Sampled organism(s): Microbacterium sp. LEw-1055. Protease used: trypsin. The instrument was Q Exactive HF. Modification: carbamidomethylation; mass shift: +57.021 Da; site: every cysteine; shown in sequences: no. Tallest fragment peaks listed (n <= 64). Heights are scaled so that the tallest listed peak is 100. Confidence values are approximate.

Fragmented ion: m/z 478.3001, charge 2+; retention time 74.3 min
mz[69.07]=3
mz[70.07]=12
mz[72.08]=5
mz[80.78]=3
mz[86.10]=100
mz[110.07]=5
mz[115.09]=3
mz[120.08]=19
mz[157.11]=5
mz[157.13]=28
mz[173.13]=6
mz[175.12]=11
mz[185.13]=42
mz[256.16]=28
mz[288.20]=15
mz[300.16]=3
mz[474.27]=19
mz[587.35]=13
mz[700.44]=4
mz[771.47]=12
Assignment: IAALIGELR
Assignment confidence: 99%
Modifications: none
Elemental formula: C43H78N12O12
Monoisotopic mass: 954.5862 Da
Intensity explained: 84%
Bonds covered: 6 of 8
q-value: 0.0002
Measured neutral mass: 954.586 Da
Labelled peaks:
  86.10 imm. L/I
  157.11 y1-18
  157.13 a2
  175.12 y1
  185.13 b2
  256.16 b3
  288.20 y2
  300.16 int. IGE
  474.27 y4
  587.35 y5
  700.44 y6
  771.47 y7